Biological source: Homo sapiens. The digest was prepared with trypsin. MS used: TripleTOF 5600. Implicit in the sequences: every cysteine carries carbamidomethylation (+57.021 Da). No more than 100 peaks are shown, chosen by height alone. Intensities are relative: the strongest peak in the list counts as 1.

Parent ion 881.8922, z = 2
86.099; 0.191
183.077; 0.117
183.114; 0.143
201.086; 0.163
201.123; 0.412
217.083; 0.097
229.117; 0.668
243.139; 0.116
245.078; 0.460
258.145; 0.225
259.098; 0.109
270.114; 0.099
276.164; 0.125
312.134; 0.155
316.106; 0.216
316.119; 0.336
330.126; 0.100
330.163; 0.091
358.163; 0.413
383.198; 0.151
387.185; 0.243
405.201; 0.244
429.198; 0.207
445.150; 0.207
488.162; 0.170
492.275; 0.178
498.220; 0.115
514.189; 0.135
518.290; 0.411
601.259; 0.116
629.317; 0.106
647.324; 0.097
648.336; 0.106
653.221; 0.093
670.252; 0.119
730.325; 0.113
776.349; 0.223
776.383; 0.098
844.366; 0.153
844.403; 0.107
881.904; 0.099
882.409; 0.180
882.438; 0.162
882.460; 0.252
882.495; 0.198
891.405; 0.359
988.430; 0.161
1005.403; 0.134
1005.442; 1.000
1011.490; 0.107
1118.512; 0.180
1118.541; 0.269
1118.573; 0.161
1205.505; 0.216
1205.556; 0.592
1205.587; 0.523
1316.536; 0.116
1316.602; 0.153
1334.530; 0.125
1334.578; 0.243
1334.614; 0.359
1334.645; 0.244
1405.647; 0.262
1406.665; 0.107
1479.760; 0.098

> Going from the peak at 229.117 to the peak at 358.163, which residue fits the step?
That is a gap of 129.046, so it matches glutamate (E) (residue mass 129.043).

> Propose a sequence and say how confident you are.
IDEAESLNDEELEEK
Confidence: 99%

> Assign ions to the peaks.
86.10	immonium L/I
201.12	a2
217.08	int ES
229.12	b2
245.08	int DE
258.15	y2-H2O
330.16	a3
358.16	b3
387.19	y3-H2O
405.20	y3
429.20	b4
488.16	int NDEE
518.29	y4
629.32	y5-H2O
647.32	y5
776.38	y6
881.90	prec^2+
882.41	prec^2+ iso1
891.41	y7
988.43	y8-NH3
1005.44	y8
1118.51	y9
1205.56	y10
1316.60	y11-H2O
1334.58	y11
1405.65	y12